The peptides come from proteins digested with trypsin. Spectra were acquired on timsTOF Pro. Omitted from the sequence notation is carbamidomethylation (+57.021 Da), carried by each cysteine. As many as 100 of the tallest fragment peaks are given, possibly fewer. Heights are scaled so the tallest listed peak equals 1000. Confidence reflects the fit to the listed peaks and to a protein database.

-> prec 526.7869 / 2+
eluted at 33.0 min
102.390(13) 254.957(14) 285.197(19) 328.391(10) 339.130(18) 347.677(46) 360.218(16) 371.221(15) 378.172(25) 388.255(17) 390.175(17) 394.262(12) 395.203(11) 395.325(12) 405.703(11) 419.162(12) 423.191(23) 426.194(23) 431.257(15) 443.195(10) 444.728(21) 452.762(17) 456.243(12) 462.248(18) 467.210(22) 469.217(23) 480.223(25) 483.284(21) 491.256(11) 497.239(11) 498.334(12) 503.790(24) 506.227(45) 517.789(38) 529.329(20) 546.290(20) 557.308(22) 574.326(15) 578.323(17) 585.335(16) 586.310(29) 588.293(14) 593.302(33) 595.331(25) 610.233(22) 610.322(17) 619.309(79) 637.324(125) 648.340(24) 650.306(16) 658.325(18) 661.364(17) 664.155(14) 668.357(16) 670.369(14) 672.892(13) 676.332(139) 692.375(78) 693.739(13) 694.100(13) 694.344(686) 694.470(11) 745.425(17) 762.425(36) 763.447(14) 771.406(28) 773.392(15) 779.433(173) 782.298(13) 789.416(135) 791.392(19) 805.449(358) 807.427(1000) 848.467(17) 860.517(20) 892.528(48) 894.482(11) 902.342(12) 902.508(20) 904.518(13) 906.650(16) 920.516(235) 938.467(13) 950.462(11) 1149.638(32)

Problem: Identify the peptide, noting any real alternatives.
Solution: HGDLTLGLLN
Assignment confidence: high, 99%

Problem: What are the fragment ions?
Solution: 347.677 b7^2 | 395.203 a4 | 423.191 b4 | 506.227 b5-H2O | 529.329 y5 | 619.309 b6-H2O | 637.324 b6 | 676.332 b7-H2O | 694.344 b7 | 779.433 a8 | 789.416 b8-H2O | 807.427 b8 | 902.508 b9-H2O | 920.516 b9

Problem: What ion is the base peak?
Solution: m/z: 807.427 | Ion: b8 | Description: the first 8 residues (HGDLTLGL), charge 1+

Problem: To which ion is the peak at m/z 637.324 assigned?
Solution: At m/z 637.324: b6, corresponding to the first 6 residues (HGDLTL), charge 1+.